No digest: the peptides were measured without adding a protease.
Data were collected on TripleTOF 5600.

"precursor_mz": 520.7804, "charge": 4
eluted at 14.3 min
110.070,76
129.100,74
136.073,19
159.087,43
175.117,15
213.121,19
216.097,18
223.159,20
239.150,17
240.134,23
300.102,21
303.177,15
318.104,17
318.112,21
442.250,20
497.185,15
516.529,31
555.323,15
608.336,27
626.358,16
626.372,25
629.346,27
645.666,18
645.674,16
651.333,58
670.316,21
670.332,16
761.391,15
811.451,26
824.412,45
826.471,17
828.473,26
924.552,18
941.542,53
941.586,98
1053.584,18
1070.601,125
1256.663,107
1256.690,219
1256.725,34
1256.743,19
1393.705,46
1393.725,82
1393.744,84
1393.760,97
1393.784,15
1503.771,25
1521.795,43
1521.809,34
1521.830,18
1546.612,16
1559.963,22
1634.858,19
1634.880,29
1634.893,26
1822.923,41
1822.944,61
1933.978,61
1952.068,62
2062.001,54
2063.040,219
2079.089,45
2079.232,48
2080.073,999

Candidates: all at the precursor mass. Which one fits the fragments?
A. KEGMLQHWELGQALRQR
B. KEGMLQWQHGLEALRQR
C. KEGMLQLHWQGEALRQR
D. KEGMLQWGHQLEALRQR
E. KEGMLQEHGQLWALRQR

A.

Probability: 99%
Annotated peaks: 110.07 imm. H | 175.12 y1 | 240.13 b2-18 | 300.10 int EGM-18 | 303.18 y2 | 318.11 int EGM | 442.25 y3-17 | 516.53 prec-17^4+ | 555.32 y4-17 | 608.34 y15^3+ | 626.37 y5-17 | 651.33 y16^3+ | 670.32 b6-17 | 761.39 y12^2+ | 811.45 y7-17 | 824.41 b7 | 828.47 y7 | 924.55 y8-17 | 941.54 y8 | 1053.58 y9-17 | 1070.60 y9 | 1256.69 y10 | 1393.74 y11 | 1503.77 y12-18 | 1521.81 y12 | 1634.89 y13 | 1822.94 y15 | 1933.98 y16-18 | 2080.07 prec